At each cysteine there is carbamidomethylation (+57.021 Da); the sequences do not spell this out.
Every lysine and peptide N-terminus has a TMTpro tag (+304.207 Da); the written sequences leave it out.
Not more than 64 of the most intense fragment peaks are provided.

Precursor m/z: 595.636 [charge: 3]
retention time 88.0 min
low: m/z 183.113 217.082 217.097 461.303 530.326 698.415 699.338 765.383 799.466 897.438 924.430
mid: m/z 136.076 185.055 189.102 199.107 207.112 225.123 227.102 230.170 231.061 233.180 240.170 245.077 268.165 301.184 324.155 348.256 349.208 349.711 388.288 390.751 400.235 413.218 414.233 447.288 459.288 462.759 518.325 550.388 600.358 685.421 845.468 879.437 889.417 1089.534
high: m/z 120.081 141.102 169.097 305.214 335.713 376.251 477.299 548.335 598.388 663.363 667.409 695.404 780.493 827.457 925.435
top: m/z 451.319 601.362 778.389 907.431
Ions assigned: {"451.319": "y1 +K", "598.388": "y2 +F", "765.383": "y3 +S(+79.97)", "376.251": "b1 +A", "477.299": "b2 +T", "548.335": "b3 +A", "663.363": "b4 +D", "778.389": "b5 +D", "907.431": "b6 +E", "667.409": "y3-98", "780.493": "y4-98", "390.751": "y4-98(2+)", "459.288": "b2-18", "530.326": "b3-18", "889.417": "b6-18", "1089.534": "b8-98", "348.256": "a1", "879.437": "a6", "217.082": "DE-28 internal", "231.061": "DD internal", "245.077": "DE internal", "120.081": "Imm-F", "305.214": "intact tag"}
Peptide: ATADDELS(+79.97)FK (prob. 0.99)
Calculated mass: 1783.8890 Da | Intensity explained: 53% | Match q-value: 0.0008 | Protein match: Growth factor receptor-bound protein 2 (Grb2, P62994) | Location: 11-20 | Taxon: Rattus norvegicus | Precursor neutral mass: 1783.886 Da | Order not fixed by the main ion series: none

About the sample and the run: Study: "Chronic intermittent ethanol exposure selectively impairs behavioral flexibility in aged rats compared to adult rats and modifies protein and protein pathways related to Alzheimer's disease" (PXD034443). Sampled organism(s): Rattus norvegicus. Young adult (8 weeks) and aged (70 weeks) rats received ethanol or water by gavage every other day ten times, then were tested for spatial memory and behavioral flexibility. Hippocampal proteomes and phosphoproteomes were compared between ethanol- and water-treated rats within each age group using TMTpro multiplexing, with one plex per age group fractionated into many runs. Protein digestion was performed with trypsin. Spectra from Q Exactive HF.